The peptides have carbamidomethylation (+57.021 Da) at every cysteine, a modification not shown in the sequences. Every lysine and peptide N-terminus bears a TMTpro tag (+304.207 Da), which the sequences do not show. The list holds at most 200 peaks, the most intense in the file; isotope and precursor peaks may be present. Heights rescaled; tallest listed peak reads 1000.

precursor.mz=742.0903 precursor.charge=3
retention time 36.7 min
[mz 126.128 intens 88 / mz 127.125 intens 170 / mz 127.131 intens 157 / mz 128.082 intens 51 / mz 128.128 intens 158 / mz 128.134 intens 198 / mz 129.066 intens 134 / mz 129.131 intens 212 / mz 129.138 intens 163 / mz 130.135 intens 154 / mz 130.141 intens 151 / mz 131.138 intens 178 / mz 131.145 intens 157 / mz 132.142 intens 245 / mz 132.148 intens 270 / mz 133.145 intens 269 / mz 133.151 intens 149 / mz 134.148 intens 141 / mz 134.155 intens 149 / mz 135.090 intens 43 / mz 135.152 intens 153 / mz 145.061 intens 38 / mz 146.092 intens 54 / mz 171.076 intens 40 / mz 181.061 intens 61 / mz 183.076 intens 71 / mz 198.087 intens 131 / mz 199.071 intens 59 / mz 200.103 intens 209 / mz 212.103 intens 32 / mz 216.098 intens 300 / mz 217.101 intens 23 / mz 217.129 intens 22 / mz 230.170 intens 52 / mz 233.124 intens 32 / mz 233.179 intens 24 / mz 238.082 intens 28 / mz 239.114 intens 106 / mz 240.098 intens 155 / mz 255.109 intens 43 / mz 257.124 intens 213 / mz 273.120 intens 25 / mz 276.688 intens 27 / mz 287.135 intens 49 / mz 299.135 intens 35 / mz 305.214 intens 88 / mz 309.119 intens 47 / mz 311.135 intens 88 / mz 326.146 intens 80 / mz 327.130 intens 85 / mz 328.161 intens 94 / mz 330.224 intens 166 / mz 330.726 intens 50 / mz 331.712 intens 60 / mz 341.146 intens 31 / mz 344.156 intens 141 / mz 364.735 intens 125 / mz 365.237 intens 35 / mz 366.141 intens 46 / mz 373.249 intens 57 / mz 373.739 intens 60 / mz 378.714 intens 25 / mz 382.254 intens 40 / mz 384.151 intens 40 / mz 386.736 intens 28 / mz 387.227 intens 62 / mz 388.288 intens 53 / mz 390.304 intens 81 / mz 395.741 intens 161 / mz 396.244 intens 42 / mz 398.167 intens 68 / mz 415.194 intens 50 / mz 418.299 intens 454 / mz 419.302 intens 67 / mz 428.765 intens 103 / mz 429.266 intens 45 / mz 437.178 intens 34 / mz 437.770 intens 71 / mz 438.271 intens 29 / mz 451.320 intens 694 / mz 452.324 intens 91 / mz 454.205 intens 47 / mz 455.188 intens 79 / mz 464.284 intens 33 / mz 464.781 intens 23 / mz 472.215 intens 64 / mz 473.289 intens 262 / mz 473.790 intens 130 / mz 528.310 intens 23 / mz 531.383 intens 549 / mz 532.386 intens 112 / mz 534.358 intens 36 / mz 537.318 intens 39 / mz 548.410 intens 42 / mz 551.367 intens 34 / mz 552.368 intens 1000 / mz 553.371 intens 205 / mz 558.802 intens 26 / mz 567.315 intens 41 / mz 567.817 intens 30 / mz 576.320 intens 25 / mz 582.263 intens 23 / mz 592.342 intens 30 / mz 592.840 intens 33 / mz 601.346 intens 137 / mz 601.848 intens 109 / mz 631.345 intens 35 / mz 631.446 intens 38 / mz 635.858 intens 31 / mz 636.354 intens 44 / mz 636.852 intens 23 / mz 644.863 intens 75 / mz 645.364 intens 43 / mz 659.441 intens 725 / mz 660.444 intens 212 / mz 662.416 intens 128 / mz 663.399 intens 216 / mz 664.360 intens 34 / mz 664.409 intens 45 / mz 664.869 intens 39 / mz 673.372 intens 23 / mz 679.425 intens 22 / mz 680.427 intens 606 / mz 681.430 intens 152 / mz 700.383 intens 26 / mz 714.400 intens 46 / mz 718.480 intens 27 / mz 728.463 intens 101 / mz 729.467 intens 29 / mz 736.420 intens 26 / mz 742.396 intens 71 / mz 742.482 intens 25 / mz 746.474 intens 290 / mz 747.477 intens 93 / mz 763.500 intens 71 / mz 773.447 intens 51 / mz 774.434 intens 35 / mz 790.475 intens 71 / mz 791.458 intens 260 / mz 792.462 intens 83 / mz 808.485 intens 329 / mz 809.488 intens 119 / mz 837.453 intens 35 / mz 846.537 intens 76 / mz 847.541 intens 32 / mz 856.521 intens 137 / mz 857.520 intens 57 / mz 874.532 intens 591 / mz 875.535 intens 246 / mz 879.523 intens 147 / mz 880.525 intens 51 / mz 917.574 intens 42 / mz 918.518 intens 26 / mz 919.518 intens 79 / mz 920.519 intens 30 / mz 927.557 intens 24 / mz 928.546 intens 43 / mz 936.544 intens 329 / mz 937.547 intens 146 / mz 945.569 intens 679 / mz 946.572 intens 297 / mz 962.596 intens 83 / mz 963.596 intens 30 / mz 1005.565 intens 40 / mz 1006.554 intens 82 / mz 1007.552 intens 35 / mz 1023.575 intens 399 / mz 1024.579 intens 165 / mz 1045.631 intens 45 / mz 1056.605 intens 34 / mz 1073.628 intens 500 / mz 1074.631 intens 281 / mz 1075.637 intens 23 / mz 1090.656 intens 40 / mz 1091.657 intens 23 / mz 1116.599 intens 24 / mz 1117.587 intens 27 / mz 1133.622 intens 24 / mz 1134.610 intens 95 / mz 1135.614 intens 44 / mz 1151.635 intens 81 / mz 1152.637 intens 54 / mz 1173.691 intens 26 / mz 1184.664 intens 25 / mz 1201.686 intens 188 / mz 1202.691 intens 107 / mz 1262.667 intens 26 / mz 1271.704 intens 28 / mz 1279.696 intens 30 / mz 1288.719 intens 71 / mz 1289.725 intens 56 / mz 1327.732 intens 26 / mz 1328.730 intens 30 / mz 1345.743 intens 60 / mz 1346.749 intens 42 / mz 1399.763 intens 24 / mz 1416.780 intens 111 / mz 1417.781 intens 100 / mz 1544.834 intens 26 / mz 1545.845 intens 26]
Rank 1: LLQSQAQQSGAQQTK
ID confidence: near certain
Close rivals: none in contention
Modifications: only the fixed ones
Formula: C82[13C]14H164N24[15N]4O31
Calculated mass: 2223.2468 Da
Precursor mass error: +1.0 ppm
Intensity explained: 80%
Backbone bonds with an ion: 14 of 14
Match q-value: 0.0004
Taxon: Mus musculus
Neutral mass: 2223.249 Da
Specificity: one end was not made by the enzyme
Stretches of unproven order: none
Fragment matches: 126.128 = reporter ion, 127.125 = reporter ion, 127.131 = reporter ion, 128.128 = reporter ion, 128.134 = reporter ion, 129.066 = internal GA, 129.131 = reporter ion, 129.138 = reporter ion, 130.135 = reporter ion, 130.141 = reporter ion, 131.138 = reporter ion, 131.145 = reporter ion, 132.142 = reporter ion, 132.148 = reporter ion, 133.145 = reporter ion, 133.151 = reporter ion, 134.148 = reporter ion, 134.155 = reporter ion, 135.152 = reporter ion, 145.061 = internal SG, 198.087 = internal QS-H2O, 200.103 = internal QA, 216.098 = internal QS, 217.101 = internal QS+i, 255.109 = internal QSG-H2O, 257.124 = internal QQ, 273.120 = internal QSG, 276.688 = y2²⁺, 287.135 = internal SQA, 305.214 = cleaved tag, 326.146 = internal QSQ-H2O, 328.161 = internal QAQ, 331.712 = y3-H2O²⁺, 344.156 = internal QSQ, 390.304 = a1, 395.741 = y4-H2O²⁺, 396.244 = y4-H2O²⁺+i, 415.194 = internal QSQA, 418.299 = b1, 419.302 = b1+i, 451.320 = y1, 452.324 = y1+i, 531.383 = b2, 532.386 = b2+i, 534.358 = y2-H2O, 552.368 = y2, 553.371 = y2+i, 567.315 = y8-H2O²⁺, 567.817 = y8-H2O²⁺+i, 576.320 = y8²⁺, 631.345 = y9-H2O²⁺, 631.446 = a3, 659.441 = b3, 660.444 = b3+i, 662.416 = y3-H2O, 663.399 = y3-NH3, 680.427 = y3, 681.430 = y3+i, 718.480 = a4, 728.463 = b4-H2O, 729.467 = b4-H2O+i, 736.420 = p-NH3³⁺, 746.474 = b4, 747.477 = b4+i, 790.475 = y4-H2O, 791.458 = y4-NH3, 792.462 = y4-NH3+i, 808.485 = y4, 809.488 = y4+i, 846.537 = a5, 847.541 = a5+i, 856.521 = b5-H2O, 857.520 = b5-H2O+i, 874.532 = b5, 875.535 = b5+i, 879.523 = y5, 880.525 = y5+i, 917.574 = a6, 919.518 = y6-NH3, 920.519 = y6-NH3+i, 927.557 = b6-H2O, 928.546 = b6-NH3, 936.544 = y6, 937.547 = y6+i, 945.569 = b6, 946.572 = b6+i, 1005.565 = y7-H2O, 1006.554 = y7-NH3, 1007.552 = y7-NH3+i, 1023.575 = y7, 1024.579 = y7+i, 1045.631 = a7, 1056.605 = b7-NH3, 1073.628 = b7, 1074.631 = b7+i, 1075.637 = b7+2i, 1133.622 = y8-H2O, 1134.610 = y8-NH3, 1135.614 = y8-NH3+i, 1151.635 = y8, 1152.637 = y8+i, 1173.691 = a8, 1184.664 = b8-NH3, 1201.686 = b8, 1202.691 = b8+i, 1262.667 = y9-NH3, 1279.696 = y9, 1288.719 = b9, 1289.725 = b9+i, 1327.732 = b10-H2O, 1328.730 = b10-H2O+i, 1345.743 = b10, 1346.749 = b10+i, 1399.763 = b11-NH3, 1416.780 = b11, 1417.781 = b11+i, 1544.834 = b12, 1545.845 = b12+i

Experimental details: Sample organism: Mus musculus. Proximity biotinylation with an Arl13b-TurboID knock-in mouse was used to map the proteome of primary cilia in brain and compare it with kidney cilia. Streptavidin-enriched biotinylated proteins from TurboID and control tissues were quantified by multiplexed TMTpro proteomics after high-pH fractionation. Proteolysis was carried out with trypsin. The spectra were recorded with HCD fragmentation.